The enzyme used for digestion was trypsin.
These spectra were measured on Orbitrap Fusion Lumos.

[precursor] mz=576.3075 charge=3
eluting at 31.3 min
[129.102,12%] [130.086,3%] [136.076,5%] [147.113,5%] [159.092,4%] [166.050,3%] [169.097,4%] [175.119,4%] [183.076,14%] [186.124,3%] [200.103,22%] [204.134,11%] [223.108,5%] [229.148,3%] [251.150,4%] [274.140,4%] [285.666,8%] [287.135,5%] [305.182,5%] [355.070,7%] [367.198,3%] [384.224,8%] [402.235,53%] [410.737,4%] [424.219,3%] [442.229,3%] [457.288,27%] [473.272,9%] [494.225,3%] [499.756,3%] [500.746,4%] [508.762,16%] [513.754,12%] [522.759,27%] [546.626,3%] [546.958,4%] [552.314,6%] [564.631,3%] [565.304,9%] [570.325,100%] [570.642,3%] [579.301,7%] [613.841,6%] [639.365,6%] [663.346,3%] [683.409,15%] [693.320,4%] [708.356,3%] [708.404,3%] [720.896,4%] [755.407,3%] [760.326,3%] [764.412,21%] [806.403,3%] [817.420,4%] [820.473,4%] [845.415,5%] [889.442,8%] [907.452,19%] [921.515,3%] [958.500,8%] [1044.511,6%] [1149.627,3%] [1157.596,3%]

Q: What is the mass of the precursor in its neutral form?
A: It is 1725.901 Da, since (m/z − 1.00728) × 3 gives that value.

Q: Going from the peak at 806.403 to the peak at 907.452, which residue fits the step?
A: Delta = 101.049; match: threonine (T) (residue mass 101.048).

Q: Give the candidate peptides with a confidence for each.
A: AQSYKDLTHLPAPTGK
Reliability: 99%

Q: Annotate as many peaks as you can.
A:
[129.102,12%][y1-H2O] [130.086,3%][y1-NH3] [136.076,5%][Y immonium] [147.113,5%][y1] [159.092,4%][?] [166.050,3%][?] [169.097,4%][int(PA)] [175.119,4%][?] [183.076,14%][b2-NH3] [186.124,3%][y2-H2O] [200.103,22%][b2] [204.134,11%][y2] [223.108,5%][?] [229.148,3%][?] [251.150,4%][int(HL)] [274.140,4%][?] [285.666,8%][y6 2+] [287.135,5%][b3] [305.182,5%][y3] [355.070,7%][?] [367.198,3%][int(PAPT)] [384.224,8%][y4-H2O] [402.235,53%][y4] [410.737,4%][y8 2+] [424.219,3%][int(PAPTG)] [442.229,3%][?] [457.288,27%][?] [473.272,9%][y5] [494.225,3%][int(SYKD)] [499.756,3%][?] [500.746,4%][?] [508.762,16%][?] [513.754,12%][b9-H2O 2+] [522.759,27%][b9 2+] [546.626,3%][?] [546.958,4%][?] [552.314,6%][y6-H2O] [564.631,3%][?] [565.304,9%][?] [570.325,100%][y6] [570.642,3%][?] [579.301,7%][b10 2+] [613.841,6%][?] [639.365,6%][y12 2+] [663.346,3%][b12 2+] [683.409,15%][y7] [693.320,4%][b6] [708.356,3%][?] [708.404,3%][?] [720.896,4%][y13 2+] [755.407,3%][y14-H2O 2+] [760.326,3%][?] [764.412,21%][y14 2+] [806.403,3%][b7] [817.420,4%][?] [820.473,4%][y8] [845.415,5%][?] [889.442,8%][b8-H2O] [907.452,19%][b8] [921.515,3%][y9] [958.500,8%][?] [1044.511,6%][b9] [1149.627,3%][y11] [1157.596,3%][b10]

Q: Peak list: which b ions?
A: b2, b3, b6, b7, b8, b9, b10 and b12.

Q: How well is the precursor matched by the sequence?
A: The error is -2.5 ppm, given a calculated m/z of 576.3089.